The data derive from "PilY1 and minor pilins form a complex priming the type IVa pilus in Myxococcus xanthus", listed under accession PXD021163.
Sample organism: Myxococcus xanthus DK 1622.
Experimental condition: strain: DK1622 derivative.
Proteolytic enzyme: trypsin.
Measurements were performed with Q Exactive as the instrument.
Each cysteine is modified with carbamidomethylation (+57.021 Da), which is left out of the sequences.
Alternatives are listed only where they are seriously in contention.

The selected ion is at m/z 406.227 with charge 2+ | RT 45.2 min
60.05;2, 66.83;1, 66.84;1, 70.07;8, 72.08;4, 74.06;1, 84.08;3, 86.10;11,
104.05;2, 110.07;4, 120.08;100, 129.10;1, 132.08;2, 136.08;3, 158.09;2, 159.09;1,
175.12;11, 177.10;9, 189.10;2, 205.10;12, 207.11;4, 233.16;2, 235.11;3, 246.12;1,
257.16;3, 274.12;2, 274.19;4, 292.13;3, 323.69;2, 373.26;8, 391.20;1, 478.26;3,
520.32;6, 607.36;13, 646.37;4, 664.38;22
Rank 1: FGSFVVR
How sure: firm
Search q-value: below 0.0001 | Residues the ladder does not order: none
Assigned peaks: y1 175.12, y2 274.19, y3 373.26, y4 520.32, y5 607.36, y6 664.38, b2 205.10, b3 292.13, y1-NH3 158.09, y2-NH3 257.16, y6-H2O 646.37, y6-H2O++ 323.69, b3-H2O 274.12, a2 177.10, internal SF-CO 207.11, internal SF 235.11, internal GSFV 391.20, Imm-S 60.05, Imm-V 72.08, Imm-F 120.08